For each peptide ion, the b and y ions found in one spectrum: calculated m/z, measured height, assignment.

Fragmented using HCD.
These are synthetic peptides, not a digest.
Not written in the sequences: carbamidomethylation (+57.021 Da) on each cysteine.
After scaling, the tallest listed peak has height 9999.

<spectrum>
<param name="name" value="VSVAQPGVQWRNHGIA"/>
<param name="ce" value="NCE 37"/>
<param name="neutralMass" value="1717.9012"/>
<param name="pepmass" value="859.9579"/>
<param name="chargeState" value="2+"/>
<x>187.11 286.18 357.21 397.22 485.27 511.26 569.30 617.83 667.36 758.89 853.44 981.50 1080.57 1137.59 1234.64 1362.70 1433.74</x>
<relInt>2323 1473 1676 381 245 267 132 1388 677 109 1146 1294 393 1113 9999 709 668</relInt>
<ion>"b2" "b3" "b4" "y4" "b5" "y5" "y10²⁺" "y11²⁺" "y6" "b14²⁺" "y7" "y8" "y9" "y10" "y11" "y12" "y13"</ion>
</spectrum>

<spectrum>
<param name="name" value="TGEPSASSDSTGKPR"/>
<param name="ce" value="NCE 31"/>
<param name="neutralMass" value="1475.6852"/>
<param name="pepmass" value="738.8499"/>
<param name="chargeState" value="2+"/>
<x>159.08 175.12 272.17 288.12 457.29 503.25 543.24 546.77 558.34 595.29 645.37 659.82 688.33 760.39 847.43 934.46 1005.50 1092.53 1189.58</x>
<relInt>1334 132 1186 788 311 591 270 648 327 9999 1014 352 257 607 1476 2795 1319 1841 3315</relInt>
<ion>"b2" "y1" "y2" "b3" "y4" "y10²⁺" "b6" "y11²⁺" "y5" "y12²⁺" "y6" "y13²⁺" "y14²⁺" "y7" "y8" "y9" "y10" "y11" "y12"</ion>
</spectrum>

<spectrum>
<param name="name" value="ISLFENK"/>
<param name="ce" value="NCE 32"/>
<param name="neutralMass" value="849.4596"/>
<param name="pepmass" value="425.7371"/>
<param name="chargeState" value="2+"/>
<x>147.11 201.12 261.16 325.68 390.20 537.27 650.35 737.38</x>
<relInt>787 3950 8007 65 3051 5805 4387 9999</relInt>
<ion>"y1" "b2" "y2" "y5²⁺" "y3" "y4" "y5" "y6"</ion>
</spectrum>

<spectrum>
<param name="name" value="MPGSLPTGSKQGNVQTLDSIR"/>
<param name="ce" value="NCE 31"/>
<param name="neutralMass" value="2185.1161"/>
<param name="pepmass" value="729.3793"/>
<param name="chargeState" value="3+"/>
<x>175.12 229.10 286.12 288.20 373.15 375.24 486.24 490.26 571.29 583.29 603.35 615.83 628.31 677.84 679.87 684.34 704.39 723.39 741.36 751.90 802.42 828.39 832.45 850.95 907.49 931.52 951.01 956.49 979.52 1028.05 1045.56 1102.59 1230.64 1358.74 1445.77 1502.79 1603.84 1700.89</x>
<relInt>1224 547 635 181 1236 2859 1114 1082 203 61 1062 99 129 159 712 132 2780 564 95 896 1260 173 2641 9999 984 1137 409 169 1595 1231 539 2661 1482 279 133 235 130 285</relInt>
<ion>"y1" "b2" "b3" "y2" "b4" "y3" "b5" "y4" "b12²⁺" "b6" "y5" "y11²⁺" "b13²⁺" "b14²⁺" "y12²⁺" "b7" "y6" "y13²⁺" "b8" "y14²⁺" "y15²⁺" "b9" "y7" "y16²⁺" "y17²⁺" "y8" "y18²⁺" "b10" "y19²⁺" "y20²⁺" "y9" "y10" "y11" "y12" "y13" "y14" "y15" "y16"</ion>
</spectrum>

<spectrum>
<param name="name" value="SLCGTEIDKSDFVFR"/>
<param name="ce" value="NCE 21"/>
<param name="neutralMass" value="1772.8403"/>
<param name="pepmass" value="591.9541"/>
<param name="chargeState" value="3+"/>
<x>175.12 201.12 284.67 322.19 361.15 385.70 418.18 421.26 449.74 507.26 546.26 563.80 568.32 603.77 628.32 648.27 677.30 678.84 683.35 707.35 761.35 770.38 787.37 843.91 876.38 898.48 1013.51 1126.59 1206.53</x>
<relInt>44 1709 22 60 462 10 32 78 80 109 18 182 200 121 269 24 22 290 73 3174 28 138 9999 60 23 45 47 15 15</relInt>
<ion>"y1" "b2" "y4²⁺" "y2" "b3" "y6²⁺" "b4" "y3" "y7²⁺" "y8²⁺" "b10²⁺" "y9²⁺" "y4" "b11²⁺" "y10²⁺" "b6" "b12²⁺" "y11²⁺" "y5" "y12²⁺" "b7" "y6" "y13²⁺" "y14²⁺" "b8" "y7" "y8" "y9" "b11"</ion>
</spectrum>

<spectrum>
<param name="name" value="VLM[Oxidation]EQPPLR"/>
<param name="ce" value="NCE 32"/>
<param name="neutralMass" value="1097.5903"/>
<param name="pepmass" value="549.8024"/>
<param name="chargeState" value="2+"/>
<x>175.12 213.16 241.66 288.20 360.20 385.26 443.73 482.31 489.24 500.27 610.37 617.30 739.41 811.40 886.45 924.49 999.53</x>
<relInt>1697 1733 162 194 1149 889 802 9999 462 1112 2939 283 5390 370 4582 217 359</relInt>
<ion>"y1" "b2" "y4²⁺" "y2" "b3" "y3" "y7²⁺" "y4" "b4" "y8²⁺" "y5" "b5" "y6" "b7" "y7" "b8" "y8"</ion>
</spectrum>

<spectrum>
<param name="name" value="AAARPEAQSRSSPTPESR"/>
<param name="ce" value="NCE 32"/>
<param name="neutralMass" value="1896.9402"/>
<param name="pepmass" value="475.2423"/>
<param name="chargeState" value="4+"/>
<x>143.08 175.12 214.12 244.63 262.15 391.19 398.21 404.87 470.91 488.25 546.27 552.28 562.28 563.29 585.96 589.29 596.32 606.81 609.64 616.30 651.82 667.35 686.35 705.86 764.87</x>
<relInt>2397 1198 230 2888 3156 1365 207 283 200 9540 177 648 3039 352 8134 455 454 9999 4462 574 371 186 197 1863 759</relInt>
<ion>"b2" "y1" "b3" "y4²⁺" "y2" "y3" "b8²⁺" "b12³⁺" "b14³⁺" "y4" "b16³⁺" "y10²⁺" "y15³⁺" "b11²⁺" "y16³⁺" "y5" "b6" "b12²⁺" "y17³⁺" "y11²⁺" "y12²⁺" "b7" "y6" "b14²⁺" "y14²⁺"</ion>
</spectrum>

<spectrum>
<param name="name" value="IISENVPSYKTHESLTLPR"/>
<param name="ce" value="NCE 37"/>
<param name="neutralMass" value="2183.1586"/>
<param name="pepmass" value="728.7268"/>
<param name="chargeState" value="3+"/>
<x>175.12 227.18 272.17 314.21 385.26 443.25 476.76 486.30 527.29 557.29 591.34 599.39 656.36 672.87 686.42 716.38 764.91 814.44 815.46 871.47 935.99 952.52 979.50 1036.04 1053.57 1181.66 1344.73 1431.76 1528.81</x>
<relInt>1299 3405 2656 615 942 190 1025 1237 408 392 953 883 219 1671 4170 1588 9999 1100 3720 433 132 4907 1594 161 6210 2114 681 1171 6108</relInt>
<ion>"y1" "b2" "y2" "b3" "y3" "b4" "y8²⁺" "y4" "y9²⁺" "b5" "y10²⁺" "y5" "b6" "y11²⁺" "y6" "y12²⁺" "y13²⁺" "y14²⁺" "y7" "y15²⁺" "y16²⁺" "y8" "y17²⁺" "y18²⁺" "y9" "y10" "y11" "y12" "y13"</ion>
</spectrum>

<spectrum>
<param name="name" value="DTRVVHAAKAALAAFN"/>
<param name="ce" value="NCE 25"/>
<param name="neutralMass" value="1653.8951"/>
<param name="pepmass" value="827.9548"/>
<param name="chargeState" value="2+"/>
<x>133.06 280.13 422.20 474.27 525.30 535.29 560.81 571.32 606.32 617.36 652.88 688.39 708.38 761.93 770.44 779.42 805.46 850.45 978.55 1049.59 1120.62 1233.71</x>
<relInt>913 778 597 350 568 505 895 713 489 2766 5693 8188 843 9999 5444 832 487 1243 798 490 740 587</relInt>
<ion>"y1" "y2" "y4" "y10²⁺" "b10²⁺" "y5" "b11²⁺" "b5" "y6" "b12²⁺" "b13²⁺" "b14²⁺" "b6" "b15²⁺" "y15²⁺" "b7" "y8" "b8" "b9" "b10" "b11" "b12"</ion>
</spectrum>

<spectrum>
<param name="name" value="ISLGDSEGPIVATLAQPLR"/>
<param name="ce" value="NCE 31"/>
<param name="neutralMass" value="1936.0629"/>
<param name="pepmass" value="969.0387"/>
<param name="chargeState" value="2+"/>
<x>175.12 201.12 288.20 314.21 371.23 385.26 486.26 513.31 573.29 584.35 589.87 697.44 702.33 759.35 798.48 856.40 868.98 869.52 912.50 968.59 1068.56 1081.67 1178.73 1235.75 1364.79 1451.82 1566.85 1623.87</x>
<relInt>1183 2112 719 238 383 4714 1083 1843 392 2759 296 1987 552 694 3474 567 541 8603 427 6830 634 741 6855 9999 2944 2617 962 1605</relInt>
<ion>"y1" "b2" "y2" "b3" "b4" "y3" "b5" "y4" "b6" "y5" "y11²⁺" "y6" "b7" "b8" "y7" "b9" "y17²⁺" "y8" "y18²⁺" "y9" "b11" "y10" "y11" "y12" "y13" "y14" "y15" "y16"</ion>
</spectrum>